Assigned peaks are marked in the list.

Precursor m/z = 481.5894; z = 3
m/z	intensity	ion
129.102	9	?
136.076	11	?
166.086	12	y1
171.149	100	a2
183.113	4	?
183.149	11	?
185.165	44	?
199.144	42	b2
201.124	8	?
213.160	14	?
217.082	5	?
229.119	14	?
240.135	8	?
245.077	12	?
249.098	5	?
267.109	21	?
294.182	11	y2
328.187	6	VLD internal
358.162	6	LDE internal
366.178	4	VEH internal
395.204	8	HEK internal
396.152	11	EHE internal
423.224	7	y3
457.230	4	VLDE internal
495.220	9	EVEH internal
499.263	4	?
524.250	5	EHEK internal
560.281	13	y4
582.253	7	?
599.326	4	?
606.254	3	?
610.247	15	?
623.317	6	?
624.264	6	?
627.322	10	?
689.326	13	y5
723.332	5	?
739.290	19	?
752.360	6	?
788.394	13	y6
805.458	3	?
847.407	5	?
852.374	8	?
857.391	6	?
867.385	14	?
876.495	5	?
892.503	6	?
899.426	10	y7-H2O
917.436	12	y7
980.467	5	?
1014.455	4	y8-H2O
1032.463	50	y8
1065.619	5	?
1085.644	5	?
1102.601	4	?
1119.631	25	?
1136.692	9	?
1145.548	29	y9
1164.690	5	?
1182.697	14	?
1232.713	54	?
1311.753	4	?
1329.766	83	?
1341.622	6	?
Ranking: {"VVVLDEVEHEKF": "very high"}
Modifications: none | Formula: C66H103N15O21 | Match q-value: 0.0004 | Taxon: Caenorhabditis elegans | Residues whose order the peaks leave open: none

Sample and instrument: Sample species: Caenorhabditis elegans. Conditions of this sample: strain: syp-4::ha(ie29); gfp::cosa-1(meIs8); genotype: HA-tagged SYP-4, GFP-tagged COSA-1; material: meiotic nuclei from germline; time: young adult (48 hours after L1); medium: peptone-enriched nematode growth medium with E. coli OP50; treatment: bait: anti-HA antibody (SYP-4::HA); extract: anti-HA immunoprecipitation, in-gel digestion. Digestion was done with chymotrypsin.